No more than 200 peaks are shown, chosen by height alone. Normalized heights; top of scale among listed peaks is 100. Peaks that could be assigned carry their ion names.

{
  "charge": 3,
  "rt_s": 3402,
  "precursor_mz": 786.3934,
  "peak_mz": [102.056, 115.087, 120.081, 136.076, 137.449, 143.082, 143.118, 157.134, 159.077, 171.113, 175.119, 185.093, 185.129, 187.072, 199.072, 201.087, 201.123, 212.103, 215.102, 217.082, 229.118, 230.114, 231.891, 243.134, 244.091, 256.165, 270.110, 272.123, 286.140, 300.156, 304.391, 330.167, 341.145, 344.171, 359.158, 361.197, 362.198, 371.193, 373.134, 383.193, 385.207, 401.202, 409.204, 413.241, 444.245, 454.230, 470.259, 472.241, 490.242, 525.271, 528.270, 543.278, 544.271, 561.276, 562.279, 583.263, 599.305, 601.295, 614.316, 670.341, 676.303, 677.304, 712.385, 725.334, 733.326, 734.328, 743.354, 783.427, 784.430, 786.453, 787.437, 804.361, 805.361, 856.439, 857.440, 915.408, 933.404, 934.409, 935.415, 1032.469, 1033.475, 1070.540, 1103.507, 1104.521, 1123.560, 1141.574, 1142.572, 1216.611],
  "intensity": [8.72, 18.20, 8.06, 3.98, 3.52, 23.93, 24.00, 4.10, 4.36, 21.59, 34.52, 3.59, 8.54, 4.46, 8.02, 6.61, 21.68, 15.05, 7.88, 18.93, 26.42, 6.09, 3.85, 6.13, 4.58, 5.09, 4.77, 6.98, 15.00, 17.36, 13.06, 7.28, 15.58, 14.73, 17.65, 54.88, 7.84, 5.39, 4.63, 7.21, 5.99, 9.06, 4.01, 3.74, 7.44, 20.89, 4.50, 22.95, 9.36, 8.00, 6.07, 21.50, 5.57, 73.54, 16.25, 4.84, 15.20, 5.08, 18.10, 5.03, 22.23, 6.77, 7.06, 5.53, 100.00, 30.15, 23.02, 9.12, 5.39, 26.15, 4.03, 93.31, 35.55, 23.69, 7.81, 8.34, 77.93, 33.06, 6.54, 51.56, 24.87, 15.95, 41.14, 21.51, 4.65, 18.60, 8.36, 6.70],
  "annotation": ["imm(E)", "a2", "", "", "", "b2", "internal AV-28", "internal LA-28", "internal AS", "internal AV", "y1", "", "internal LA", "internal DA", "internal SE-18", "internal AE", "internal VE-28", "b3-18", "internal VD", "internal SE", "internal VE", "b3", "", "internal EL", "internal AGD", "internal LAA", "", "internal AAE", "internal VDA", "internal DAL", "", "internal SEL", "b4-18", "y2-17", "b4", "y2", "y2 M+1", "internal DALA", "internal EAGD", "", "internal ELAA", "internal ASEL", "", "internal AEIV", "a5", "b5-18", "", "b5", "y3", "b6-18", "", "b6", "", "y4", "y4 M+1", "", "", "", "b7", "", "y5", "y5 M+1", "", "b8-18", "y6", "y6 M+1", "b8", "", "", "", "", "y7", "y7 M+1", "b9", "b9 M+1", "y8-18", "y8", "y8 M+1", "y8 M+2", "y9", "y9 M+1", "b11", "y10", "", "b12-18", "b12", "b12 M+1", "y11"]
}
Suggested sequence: AASELAAEIVDALAVEAGDAEWR
Match probability: 99%
Runners-up: none
Theoretical neutral mass: 2356.1547 Da
Precursor mass error: +1.6 ppm
Share of listed intensity explained: 88%
Bond coverage: 20 of 22
Source protein: Uncharacterized protein (PCOR1329_LOCUS63758, A0ABN9W3M9)
Precursor neutral mass: 2356.158 Da

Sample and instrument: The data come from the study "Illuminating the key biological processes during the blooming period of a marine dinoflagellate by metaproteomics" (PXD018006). organism=Prorocentrum donghaiense. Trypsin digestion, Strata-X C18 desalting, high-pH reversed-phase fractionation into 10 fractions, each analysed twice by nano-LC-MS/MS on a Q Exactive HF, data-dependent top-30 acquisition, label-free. The sample: material: cells (field phytoplankton); setting: coastal sea, dinoflagellate bloom area; extract: tryptic peptides, high-pH reversed-phase fraction. Proteins were proteolysed with trypsin. These are HCD spectra acquired on Q Exactive HF.